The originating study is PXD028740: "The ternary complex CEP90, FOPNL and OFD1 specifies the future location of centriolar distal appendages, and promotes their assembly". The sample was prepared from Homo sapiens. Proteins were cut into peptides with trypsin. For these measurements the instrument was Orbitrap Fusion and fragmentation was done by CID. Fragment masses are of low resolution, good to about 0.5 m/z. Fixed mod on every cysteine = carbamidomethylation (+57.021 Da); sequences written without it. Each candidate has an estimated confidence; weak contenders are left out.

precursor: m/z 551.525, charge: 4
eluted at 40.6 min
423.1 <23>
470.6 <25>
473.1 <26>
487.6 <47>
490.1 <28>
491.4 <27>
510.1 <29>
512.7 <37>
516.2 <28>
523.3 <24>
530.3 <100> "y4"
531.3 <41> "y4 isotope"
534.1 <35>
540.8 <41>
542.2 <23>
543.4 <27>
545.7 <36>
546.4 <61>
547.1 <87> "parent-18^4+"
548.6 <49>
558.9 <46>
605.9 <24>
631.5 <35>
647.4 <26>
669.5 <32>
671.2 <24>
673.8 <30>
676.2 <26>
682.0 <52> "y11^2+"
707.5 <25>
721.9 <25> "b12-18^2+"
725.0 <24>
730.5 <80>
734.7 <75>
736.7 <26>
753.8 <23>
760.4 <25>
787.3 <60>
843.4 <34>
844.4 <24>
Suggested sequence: EPEELDQLYLDDVNEIIR
Posterior probability: 0.60
Alternative assignments: other 0.40